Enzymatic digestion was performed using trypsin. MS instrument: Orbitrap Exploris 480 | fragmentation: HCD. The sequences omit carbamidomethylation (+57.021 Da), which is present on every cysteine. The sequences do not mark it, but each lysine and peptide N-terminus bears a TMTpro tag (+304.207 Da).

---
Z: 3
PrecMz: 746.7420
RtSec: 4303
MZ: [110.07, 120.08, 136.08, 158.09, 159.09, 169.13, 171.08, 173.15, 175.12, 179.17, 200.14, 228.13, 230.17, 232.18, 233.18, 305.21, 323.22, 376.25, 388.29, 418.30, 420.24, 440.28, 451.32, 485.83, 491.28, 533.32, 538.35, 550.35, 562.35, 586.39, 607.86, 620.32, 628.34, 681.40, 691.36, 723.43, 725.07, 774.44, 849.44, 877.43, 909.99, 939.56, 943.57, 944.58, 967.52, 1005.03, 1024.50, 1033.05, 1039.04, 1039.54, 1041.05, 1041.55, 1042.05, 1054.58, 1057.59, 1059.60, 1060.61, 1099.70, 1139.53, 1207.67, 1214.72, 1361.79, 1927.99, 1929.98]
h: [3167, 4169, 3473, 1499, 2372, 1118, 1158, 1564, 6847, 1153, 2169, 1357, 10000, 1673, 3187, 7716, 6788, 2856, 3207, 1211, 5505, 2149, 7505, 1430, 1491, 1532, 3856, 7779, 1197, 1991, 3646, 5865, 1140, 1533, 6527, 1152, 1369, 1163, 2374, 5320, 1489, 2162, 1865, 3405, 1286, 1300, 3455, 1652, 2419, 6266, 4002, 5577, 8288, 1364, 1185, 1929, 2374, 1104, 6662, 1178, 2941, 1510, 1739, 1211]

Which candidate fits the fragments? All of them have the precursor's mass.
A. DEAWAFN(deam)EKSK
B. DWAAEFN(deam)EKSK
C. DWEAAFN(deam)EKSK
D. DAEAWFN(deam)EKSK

D - DAEAWFN(deam)EKSK.

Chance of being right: 99%
Annotation: {"y1+": 451.32, "y2+": 538.35, "y3++": 485.83, "y4+": 1099.70, "y4++": 550.35, "y5+": 1214.72, "y5++": 607.86, "y6+": 1361.79, "y6++": 681.40, "y7++": 774.44, "y10++": 909.99, "b1+": 420.24, "b2+": 491.28, "b3+": 620.32, "b4+": 691.36, "b5+": 877.43, "b6+": 1024.50, "b7+": 1139.53, "a5+": 849.44, "F immonium": 120.08, "W immonium": 159.09, "intact tag": 305.21}